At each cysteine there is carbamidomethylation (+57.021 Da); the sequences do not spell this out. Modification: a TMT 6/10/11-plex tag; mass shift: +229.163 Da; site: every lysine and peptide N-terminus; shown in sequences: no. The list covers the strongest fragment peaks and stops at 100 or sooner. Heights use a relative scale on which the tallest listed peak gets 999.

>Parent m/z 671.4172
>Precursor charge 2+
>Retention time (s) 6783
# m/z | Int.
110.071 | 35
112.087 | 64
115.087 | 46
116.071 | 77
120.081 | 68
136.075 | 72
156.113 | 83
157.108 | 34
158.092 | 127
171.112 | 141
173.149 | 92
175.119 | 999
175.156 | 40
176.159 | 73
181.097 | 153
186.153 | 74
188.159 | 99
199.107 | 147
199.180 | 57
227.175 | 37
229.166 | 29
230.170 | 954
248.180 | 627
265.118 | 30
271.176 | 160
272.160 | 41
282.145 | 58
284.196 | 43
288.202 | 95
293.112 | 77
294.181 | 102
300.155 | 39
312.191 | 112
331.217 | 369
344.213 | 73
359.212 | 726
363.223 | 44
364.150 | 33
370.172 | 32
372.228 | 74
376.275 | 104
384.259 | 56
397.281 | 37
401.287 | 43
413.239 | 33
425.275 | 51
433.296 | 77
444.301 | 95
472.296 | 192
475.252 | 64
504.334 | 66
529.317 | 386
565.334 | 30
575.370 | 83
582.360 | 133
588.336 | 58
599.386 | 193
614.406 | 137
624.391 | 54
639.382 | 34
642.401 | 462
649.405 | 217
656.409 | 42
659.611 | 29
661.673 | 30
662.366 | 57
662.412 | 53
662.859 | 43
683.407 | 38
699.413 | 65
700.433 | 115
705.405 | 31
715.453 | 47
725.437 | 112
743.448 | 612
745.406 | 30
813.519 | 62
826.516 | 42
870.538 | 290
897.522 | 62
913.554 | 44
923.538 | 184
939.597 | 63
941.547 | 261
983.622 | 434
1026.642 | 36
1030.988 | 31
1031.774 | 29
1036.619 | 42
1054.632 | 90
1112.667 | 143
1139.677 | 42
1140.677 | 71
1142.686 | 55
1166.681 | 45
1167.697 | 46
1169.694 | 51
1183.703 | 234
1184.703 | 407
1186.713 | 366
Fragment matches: [(175.119, "y1"), (288.202, "y2"), (401.287, "y3"), (599.386, "y5"), (700.433, "y6"), (813.519, "y7"), (870.538, "y8"), (983.622, "y9"), (359.212, "b1"), (472.296, "b2"), (529.317, "b3"), (642.401, "b4"), (743.448, "b5"), (941.547, "b7"), (1054.632, "b8"), (157.108, "y1-H2O"), (158.092, "y1-NH3"), (271.176, "y2-NH3"), (384.259, "y3-NH3"), (582.360, "y5-NH3"), (683.407, "y6-NH3"), (624.391, "b4-H2O"), (725.437, "b5-H2O"), (923.538, "b7-H2O"), (1036.619, "b8-H2O"), (331.217, "a1"), (444.301, "a2"), (614.406, "a4"), (715.453, "a5"), (913.554, "a7"), (1026.642, "a8"), (662.412, "p-H2O++"), (171.112, "internal-LG"), (181.097, "internal-TP-H2O"), (199.107, "internal-TP"), (199.180, "internal-II-CO"), (227.175, "internal-II"), (272.160, "internal-GIT"), (282.145, "internal-TPT-H2O"), (284.196, "internal-LGI"), (294.181, "internal-ITP-H2O"), (300.155, "internal-TPT"), (312.191, "internal-ITP"), (413.239, "internal-ITPT"), (425.275, "internal-PTII"), (112.087, "R-NH3 immonium"), (230.170, "cleaved tag")]
Possible peptides:
* ELGITPTIIR (0.99)
Mods: only the fixed ones; Chemical formula: C58[13C]4H109N14[15N]O17; Calculated mass: 1340.8230 Da; Cleavages seen: 8 of 9; Species: Mus musculus; Neutral mass: 1340.820 Da

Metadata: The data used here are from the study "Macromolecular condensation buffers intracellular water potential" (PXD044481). Source organism: Mus musculus. The sample: material: primary lung fibroblasts; tmt channels: control, hypoosmotic, hyperosmotic, low temperature, high temperature (duplicates) mixed in one run. Cleaved with trypsin. How were the spectra acquired? On Q Exactive, using HCD.